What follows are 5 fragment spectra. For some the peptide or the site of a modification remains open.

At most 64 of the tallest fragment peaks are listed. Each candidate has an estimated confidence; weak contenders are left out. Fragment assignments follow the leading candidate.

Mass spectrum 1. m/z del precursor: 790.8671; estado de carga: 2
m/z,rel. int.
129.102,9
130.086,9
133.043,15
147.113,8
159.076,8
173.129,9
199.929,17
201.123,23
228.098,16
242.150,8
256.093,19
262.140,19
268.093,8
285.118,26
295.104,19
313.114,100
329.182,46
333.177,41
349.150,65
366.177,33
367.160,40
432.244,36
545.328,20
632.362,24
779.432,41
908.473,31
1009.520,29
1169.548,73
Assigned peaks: none made
Leading candidate: no peptide assigned
Precursor neutral mass: 1579.720 Da

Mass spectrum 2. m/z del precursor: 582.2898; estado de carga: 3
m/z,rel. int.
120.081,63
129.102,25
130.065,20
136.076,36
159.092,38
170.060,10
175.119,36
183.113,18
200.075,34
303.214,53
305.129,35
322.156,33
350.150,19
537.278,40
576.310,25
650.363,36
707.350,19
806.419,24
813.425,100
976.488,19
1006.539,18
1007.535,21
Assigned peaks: none made
Leading candidate: no reliable match
Precursor neutral mass: 1743.848 Da

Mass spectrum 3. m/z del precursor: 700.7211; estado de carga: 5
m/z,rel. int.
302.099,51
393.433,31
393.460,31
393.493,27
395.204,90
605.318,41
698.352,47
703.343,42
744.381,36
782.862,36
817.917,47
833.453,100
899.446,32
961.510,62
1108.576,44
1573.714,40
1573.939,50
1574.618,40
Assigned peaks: none made
Leading candidate: unknown
Precursor neutral mass: 3498.569 Da

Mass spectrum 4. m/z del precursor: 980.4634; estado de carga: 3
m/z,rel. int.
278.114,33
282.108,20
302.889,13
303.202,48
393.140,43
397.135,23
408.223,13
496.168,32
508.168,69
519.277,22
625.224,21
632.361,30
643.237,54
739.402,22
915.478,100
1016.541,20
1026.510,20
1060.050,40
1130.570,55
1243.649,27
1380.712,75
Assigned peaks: none made
Leading candidate: unknown
Precursor neutral mass: 2938.368 Da

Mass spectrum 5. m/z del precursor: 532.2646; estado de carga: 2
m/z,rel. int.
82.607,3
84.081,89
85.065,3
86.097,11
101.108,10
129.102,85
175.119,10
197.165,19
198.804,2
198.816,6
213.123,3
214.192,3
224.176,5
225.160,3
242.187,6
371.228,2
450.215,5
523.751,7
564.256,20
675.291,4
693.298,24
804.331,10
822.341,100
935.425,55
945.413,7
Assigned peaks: 84.081 (immonium K-NH3), 86.097 (immonium L/I), 101.108 (a1), 129.102 (y1-H2O), 214.192 (a2), 224.176 (b2-H2O), 225.160 (b2-NH3), 242.187 (b2), 371.228 (b3), 523.751 (parent-NH3²⁺), 675.291 (y5-H2O), 693.298 (y5), 804.331 (y6-H2O), 822.341 (y6), 935.425 (y7)
Leading candidate: KLEDC[+57.0215]DRK
Conf.: 80%
Alternatives: anything else [20%]
Precursor neutral mass: 1062.515 Da

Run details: organism=Rattus norvegicus. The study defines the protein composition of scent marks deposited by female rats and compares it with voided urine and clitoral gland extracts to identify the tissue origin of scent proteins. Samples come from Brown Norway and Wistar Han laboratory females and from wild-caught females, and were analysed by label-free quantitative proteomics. Peptides were produced with trypsin as the protease.